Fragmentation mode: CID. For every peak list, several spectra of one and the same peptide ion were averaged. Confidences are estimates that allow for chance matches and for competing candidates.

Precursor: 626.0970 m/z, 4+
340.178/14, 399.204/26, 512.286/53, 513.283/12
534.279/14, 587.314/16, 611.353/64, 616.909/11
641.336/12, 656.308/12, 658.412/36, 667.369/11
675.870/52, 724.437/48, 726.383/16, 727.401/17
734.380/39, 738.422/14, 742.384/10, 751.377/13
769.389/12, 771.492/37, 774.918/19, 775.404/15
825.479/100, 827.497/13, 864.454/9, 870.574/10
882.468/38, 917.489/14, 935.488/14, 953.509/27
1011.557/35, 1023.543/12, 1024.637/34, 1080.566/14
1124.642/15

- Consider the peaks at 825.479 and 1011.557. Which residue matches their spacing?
  The gap is 186.078, which matches tryptophan (W), residue mass 186.079.

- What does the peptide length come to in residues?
  It has 23 residues.

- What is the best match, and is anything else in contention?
  AGSGFVHLLAPTPELWTLVLSHR
Est. probability: 99%

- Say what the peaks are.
  - y7, 825.48
- y5, 611.35
- y4, 512.29
- y11++, 675.87
- y6, 724.44
- b9, 882.47
- y8, 1011.56
- b10, 953.51
- y3, 399.20
- y13++, 774.92
- y9, 1124.64
- b10-H2O, 935.49
- int(PEL), 340.18
- b8-H2O, 751.38
- y4 isotope, 513.28
- b8, 769.39
- b7, 656.31
- b9-H2O, 864.45